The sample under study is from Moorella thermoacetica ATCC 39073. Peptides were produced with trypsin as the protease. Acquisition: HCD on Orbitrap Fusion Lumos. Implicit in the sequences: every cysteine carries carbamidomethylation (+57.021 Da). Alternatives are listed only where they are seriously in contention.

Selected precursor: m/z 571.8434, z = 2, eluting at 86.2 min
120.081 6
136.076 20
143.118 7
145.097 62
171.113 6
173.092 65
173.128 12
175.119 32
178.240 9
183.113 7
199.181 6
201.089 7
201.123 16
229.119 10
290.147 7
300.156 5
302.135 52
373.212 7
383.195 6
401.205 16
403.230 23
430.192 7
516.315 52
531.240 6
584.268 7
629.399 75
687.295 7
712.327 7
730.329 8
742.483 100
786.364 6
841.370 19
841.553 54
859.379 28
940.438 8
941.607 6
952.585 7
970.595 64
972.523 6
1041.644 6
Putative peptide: TAEVLLILDR
Confidence in the match: 0.99
Chemical formula: C51H91N13O16; Theoretical neutral mass: 1141.6707 Da; Precursor mass error: +1.4 ppm; Intensity explained: 77%; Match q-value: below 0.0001
Assigned peaks: 175.119 (y1+), 290.147 (y2+), 403.230 (y3+), 516.315 (y4+), 629.399 (y5+), 742.483 (y6+), 841.553 (y7+), 970.595 (y8+), 173.092 (b2+), 302.135 (b3+), 401.205 (b4+), 952.585 (y8-H2O+), 383.195 (b4-H2O+), 145.097 (a2+), 373.212 (a4+), 201.089 (internal AE), 201.123 (internal EV-CO), 229.119 (internal EV), 300.156 (internal AEV)